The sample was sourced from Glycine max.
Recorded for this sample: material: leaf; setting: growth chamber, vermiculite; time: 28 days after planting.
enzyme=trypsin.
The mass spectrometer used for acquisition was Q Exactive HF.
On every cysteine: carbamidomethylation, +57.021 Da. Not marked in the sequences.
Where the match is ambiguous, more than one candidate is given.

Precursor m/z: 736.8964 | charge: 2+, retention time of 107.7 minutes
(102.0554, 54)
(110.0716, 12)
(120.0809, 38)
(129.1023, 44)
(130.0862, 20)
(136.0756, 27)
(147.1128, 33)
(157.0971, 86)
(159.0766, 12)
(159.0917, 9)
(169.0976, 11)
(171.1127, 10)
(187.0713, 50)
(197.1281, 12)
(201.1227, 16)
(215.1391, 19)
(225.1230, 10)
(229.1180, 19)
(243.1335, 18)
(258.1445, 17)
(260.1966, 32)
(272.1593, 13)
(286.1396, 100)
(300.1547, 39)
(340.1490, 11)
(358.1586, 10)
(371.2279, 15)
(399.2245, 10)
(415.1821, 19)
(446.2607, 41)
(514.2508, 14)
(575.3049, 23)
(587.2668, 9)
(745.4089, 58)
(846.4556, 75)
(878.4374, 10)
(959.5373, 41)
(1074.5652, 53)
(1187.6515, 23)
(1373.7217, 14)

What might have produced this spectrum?
#1 VGELDLTGLEGEIK - 99%

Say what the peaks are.
102.06 immonium E | 129.10 a2 | 130.09 y1-NH3 | 147.11 y1 | 157.10 b2 | 159.08 internal-TG | 171.11 internal-GL | 187.07 internal-GE | 197.13 internal-LT-H2O | 201.12 internal-LD-CO | 215.14 internal-LT | 225.12 internal-EL-H2O | 229.12 internal-LD | 243.13 internal-EL | 258.14 a3 | 260.20 y2 | 272.16 internal-LTG | 286.14 b3 | 300.15 internal-GEL | 340.15 internal-ELD-H2O | 358.16 internal-ELD | 371.23 y3-H2O | 399.22 b4 | 415.18 internal-GELD | 446.26 y4 | 514.25 b5 | 575.30 y5 | 745.41 y7 | 846.46 y8 | 959.54 y9 | 1074.57 y10 | 1187.65 y11 | 1373.72 y13

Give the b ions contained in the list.
b2, b3, b4 and b5.

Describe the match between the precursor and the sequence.
m/z (calc) = 736.8958; error = +0.9 ppm.